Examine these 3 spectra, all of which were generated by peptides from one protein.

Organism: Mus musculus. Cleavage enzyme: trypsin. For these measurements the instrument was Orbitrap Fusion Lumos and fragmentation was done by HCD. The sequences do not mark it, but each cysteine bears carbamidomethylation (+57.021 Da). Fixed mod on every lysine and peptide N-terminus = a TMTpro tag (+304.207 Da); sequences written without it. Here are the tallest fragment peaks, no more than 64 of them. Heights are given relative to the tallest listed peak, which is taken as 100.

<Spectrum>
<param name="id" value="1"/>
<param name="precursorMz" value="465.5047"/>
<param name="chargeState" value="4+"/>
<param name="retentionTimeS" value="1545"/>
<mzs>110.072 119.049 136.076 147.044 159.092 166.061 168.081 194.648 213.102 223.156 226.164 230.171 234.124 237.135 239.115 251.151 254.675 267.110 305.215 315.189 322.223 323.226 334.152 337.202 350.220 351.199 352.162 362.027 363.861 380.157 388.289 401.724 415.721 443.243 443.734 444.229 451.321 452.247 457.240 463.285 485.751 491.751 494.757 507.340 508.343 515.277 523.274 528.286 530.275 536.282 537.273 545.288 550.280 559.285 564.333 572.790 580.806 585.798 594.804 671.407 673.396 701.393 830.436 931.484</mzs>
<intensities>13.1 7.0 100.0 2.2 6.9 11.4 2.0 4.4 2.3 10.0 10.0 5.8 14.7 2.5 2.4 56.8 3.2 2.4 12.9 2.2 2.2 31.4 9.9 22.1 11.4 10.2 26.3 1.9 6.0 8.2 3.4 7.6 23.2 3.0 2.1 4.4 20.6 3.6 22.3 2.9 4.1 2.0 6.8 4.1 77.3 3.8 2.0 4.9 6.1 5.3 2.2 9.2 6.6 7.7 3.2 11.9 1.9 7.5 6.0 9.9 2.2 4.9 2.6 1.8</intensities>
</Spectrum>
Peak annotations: 451.321 y1, 226.164 y1++, 508.343 y2, 254.675 y2++, 671.407 y3, 463.285 b2, 564.333 b3, 701.393 b4, 351.199 b4++, 830.436 b5, 415.721 b5++, 931.484 b6, 559.285 b7++, 594.804 b8++, 457.240 b6-H2O++, 550.280 b7-H2O++, 585.798 b8-H2O++, 673.396 a4, 239.115 int TH, 267.110 int HE, 110.072 imm. H, 136.076 imm. Y, 159.092 imm. W, 305.215 cleaved tag
Best match: ASTHETWAYGK
ID confidence: high

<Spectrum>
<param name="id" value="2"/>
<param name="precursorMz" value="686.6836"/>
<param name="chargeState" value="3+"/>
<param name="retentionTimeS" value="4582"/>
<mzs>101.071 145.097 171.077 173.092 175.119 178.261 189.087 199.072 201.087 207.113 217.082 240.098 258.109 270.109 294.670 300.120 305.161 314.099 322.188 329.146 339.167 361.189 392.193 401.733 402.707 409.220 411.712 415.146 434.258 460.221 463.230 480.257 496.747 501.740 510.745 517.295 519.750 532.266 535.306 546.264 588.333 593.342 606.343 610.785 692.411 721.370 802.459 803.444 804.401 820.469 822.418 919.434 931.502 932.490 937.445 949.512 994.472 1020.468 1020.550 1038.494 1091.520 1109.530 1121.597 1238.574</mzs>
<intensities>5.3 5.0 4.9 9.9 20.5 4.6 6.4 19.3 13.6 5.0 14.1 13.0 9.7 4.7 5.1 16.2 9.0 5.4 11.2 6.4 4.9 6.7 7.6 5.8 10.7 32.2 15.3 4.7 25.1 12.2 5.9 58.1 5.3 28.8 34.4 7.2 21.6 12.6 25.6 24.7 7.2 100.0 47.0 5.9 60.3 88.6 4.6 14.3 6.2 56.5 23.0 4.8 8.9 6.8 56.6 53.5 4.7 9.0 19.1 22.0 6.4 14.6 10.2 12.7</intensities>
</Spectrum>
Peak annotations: 175.119 y1, 322.188 y2, 409.220 y3, 480.257 y4, 593.342 y5, 692.411 y6, 820.469 y7, 949.512 y8, 1020.550 y9, 1121.597 y10, 434.258 b1, 535.306 b2, 606.343 b3, 721.370 b4, 822.418 b5, 937.445 b6, 1038.494 b7, 1109.530 b8, 1238.574 b9, 305.161 y2-NH3, 392.193 y3-NH3, 463.230 y4-NH3, 802.459 y7-H2O, 803.444 y7-NH3, 401.733 y7-H2O++, 931.502 y8-H2O, 932.490 y8-NH3, 517.295 b2-H2O, 588.333 b3-H2O, 804.401 b5-H2O, 919.434 b6-H2O, 1091.520 b8-H2O, 145.097 int TA-CO, 173.092 int TA, 189.087 int DT-CO, 199.072 int DT-H2O, 201.087 int AE, 217.082 int DT, 240.098 int EQ-H2O, 258.109 int EQ, 329.146 int AEQ, 101.071 imm. Q
Best match: ETADTDTAEQVIASFR
ID confidence: high

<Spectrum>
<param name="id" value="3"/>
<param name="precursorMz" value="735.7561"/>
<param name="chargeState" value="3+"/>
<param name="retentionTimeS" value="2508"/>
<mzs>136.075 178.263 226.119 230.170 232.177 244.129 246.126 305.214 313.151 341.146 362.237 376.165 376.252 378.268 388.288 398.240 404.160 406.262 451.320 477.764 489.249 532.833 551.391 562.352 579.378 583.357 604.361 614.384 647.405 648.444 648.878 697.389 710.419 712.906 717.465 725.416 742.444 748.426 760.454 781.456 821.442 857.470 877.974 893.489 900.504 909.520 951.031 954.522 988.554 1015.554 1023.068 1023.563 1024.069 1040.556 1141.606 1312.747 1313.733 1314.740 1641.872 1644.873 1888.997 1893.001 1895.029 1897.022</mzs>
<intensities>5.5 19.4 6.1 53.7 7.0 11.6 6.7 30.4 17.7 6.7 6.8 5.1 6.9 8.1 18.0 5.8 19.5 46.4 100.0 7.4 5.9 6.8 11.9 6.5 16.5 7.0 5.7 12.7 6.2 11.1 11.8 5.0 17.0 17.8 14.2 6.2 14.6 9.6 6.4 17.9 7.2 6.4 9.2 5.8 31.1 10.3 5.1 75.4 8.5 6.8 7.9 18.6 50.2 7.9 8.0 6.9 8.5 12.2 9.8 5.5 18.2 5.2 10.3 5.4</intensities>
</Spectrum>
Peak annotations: 451.320 y1, 579.378 y2, 710.419 y3, 781.456 y4, 909.520 y5, 1040.556 y6, 1141.606 y7, 900.504 y10++, 406.262 b1, 532.833 b4++, 583.357 b5++, 648.878 b6++, 712.906 b7++, 748.426 b8++, 877.974 b10++, 562.352 y2-NH3, 378.268 a1, 604.361 a3, 760.454 int PEKT, 305.214 cleaved tag
Best match: TPEKTMQAMQK
ID confidence: high

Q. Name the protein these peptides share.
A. Alpha-actinin-2 (Actn2, Q9JI91).

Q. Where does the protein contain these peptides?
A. TPEKTMQAMQK (308-318), ASTHETWAYGK (410-420), ETADTDTAEQVIASFR (821-836).

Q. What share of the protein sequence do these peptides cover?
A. Sequence coverage: 38/894 residues, 4%.